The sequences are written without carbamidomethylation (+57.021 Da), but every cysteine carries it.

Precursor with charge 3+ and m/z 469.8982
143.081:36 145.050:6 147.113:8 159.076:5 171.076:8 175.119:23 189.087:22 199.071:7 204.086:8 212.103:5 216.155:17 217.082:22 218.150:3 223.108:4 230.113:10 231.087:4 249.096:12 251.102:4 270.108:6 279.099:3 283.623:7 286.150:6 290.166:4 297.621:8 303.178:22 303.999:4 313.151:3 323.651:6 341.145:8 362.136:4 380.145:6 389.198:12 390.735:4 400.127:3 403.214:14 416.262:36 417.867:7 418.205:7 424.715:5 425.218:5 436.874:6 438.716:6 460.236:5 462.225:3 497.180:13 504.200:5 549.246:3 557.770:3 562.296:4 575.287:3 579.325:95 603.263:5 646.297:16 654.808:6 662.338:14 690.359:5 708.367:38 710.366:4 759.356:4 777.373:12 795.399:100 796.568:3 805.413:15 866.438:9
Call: VGHDGHPEYQIR
Estimated probability: 95%
Modifications: none | Elemental formula: C61H90N20O19 | Calculated mass: 1406.6691 Da | Error: +2.6 ppm | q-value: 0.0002 | Protein match: Cullin 7 (CUL7, E1BK00) | Location: 30-41 | Taxon: Bos taurus | Measured neutral mass: 1406.673 Da | Order not fixed by the main ion series: D4-H6, Q10-I11
Annotation: 579.325 is y4, 708.367 is y5, 416.262 is y3, 175.119 is y1, 646.297 is y11-17^2, 805.413 is y6, 403.214 is y6^2, 417.867 is y10^3, 654.808 is y11^2, 436.874 is y11^3, 690.359 is y5-18, 603.263 is b6, 562.296 is y4-17, 290.166 is y4^2, 557.770 is y9^2
Likely co-fragmented peptide: HM[Oxidation]DPPPAPMQDR/3 at m/z 469.88, with 400.127 is b3, 418.205 is y3, 497.180 is b4, 549.246 is y4

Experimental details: The biological source of the sample is Bos taurus. Recorded for this sample: material: testes parenchyma. The peptides come from proteins digested with trypsin. Instrument: Q Exactive, HCD.